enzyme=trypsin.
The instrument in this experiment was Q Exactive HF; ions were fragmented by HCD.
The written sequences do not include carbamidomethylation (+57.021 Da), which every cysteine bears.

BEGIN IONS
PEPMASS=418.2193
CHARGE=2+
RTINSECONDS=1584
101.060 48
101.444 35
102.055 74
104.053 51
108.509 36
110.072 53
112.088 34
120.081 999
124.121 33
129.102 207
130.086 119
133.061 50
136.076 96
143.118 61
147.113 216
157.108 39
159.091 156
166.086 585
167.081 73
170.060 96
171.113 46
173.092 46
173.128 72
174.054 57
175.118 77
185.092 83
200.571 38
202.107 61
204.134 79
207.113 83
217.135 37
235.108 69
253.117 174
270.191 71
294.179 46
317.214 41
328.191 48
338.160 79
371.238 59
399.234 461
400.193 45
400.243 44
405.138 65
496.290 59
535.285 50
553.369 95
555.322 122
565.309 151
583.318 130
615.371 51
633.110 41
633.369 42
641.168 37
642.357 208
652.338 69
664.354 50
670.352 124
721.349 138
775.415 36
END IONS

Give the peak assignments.
166.086 (y1 +F); 253.117 (y2 +S); 270.191 (b2 +RL); 399.234 (b3 +E); 496.290 (b4 +P); 583.318 (b5 +S); 670.352 (b6 +S); 235.108 (y2-H2O); 565.309 (b5-H2O); 652.338 (b6-H2O); 371.238 (a3); 555.322 (a5); 642.357 (a6); 167.081 (int. PS-H2O); 185.092 (int. PS); 102.055 (Imm-E); 112.088 (Imm-R-NH3); 120.081 (Imm-F)

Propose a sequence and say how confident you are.
RLEPSSF
Confidence: probable

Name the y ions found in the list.
y1 and y2.

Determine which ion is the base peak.
m/z 120.081 is due to Imm-F, that is, the immonium ion of phenylalanine.

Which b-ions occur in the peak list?
b2, b3, b4, b5 and b6.